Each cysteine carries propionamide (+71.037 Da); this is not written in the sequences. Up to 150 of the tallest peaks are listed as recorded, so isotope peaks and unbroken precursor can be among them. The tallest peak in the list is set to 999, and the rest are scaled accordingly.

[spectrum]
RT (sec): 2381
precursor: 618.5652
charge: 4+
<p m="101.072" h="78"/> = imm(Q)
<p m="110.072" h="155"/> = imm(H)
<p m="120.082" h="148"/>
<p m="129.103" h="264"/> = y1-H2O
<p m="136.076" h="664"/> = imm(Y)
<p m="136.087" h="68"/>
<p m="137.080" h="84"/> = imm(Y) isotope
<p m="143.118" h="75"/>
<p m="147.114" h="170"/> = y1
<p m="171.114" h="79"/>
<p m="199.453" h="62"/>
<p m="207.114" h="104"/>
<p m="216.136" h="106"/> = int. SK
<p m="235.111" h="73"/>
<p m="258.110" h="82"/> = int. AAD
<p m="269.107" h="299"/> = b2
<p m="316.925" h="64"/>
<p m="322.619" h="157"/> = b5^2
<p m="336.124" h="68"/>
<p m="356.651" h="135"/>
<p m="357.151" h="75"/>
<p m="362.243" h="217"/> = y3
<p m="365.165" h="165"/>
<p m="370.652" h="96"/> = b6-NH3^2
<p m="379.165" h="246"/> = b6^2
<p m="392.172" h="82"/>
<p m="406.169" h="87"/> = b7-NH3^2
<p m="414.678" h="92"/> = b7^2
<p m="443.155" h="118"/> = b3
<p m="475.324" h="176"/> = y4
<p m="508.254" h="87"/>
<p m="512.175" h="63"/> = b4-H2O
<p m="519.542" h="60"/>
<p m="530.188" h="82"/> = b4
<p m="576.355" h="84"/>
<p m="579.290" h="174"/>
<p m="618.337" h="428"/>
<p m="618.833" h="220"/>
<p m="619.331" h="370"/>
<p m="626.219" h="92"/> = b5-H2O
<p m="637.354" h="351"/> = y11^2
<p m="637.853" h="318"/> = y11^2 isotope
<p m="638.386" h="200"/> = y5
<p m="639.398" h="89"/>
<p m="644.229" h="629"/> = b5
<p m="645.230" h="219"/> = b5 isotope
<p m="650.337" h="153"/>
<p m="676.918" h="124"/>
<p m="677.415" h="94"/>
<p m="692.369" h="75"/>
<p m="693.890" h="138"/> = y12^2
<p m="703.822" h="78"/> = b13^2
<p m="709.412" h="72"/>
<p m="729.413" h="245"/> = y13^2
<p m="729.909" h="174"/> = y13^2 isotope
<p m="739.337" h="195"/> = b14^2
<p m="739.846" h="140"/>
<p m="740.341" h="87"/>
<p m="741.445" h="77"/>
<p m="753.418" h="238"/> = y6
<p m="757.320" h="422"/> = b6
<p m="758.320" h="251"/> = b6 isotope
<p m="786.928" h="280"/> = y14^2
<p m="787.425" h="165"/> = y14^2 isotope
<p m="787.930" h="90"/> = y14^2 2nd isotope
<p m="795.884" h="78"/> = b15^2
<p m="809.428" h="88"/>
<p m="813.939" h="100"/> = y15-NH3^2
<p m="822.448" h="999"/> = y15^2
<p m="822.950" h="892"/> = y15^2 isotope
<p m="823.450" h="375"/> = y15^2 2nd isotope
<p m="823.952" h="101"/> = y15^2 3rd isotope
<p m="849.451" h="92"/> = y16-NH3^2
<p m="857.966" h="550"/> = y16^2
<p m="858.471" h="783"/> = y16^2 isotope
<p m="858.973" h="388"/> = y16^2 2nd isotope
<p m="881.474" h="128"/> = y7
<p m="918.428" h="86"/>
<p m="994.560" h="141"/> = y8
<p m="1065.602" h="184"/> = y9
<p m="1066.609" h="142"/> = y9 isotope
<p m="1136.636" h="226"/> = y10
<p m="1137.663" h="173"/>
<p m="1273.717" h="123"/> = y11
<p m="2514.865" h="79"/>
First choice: MHCSNLAADALHAAIQDYLSKK
Estimated confidence: almost certain, 99%
Modified residues: only the fixed ones
Monoisotopic mass: 2470.2097 Da
Precursor mass error: +8.9 ppm
Intensity explained: 76%
Bond coverage: 19 of 21
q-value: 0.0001
Protein match: Nitrogen fixation protein NifU (SAMN02745219_02286, A0A1M6IDA3)
Precursor neutral mass: 2470.232 Da

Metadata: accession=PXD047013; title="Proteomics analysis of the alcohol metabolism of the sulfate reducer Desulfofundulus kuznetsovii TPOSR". The sample analysed here came from Desulfofundulus sp. TPOSR. Conditions of this sample: strain: TPOSR (DSM 110707); genome: GCF_011393055.1; material: cells; treatment: lactate (20 mM) as electron donor; time: mid-exponential phase. Protein digestion was performed with trypsin. Fragmentation was carried out by HCD, with Orbitrap Exploris 480 as the instrument.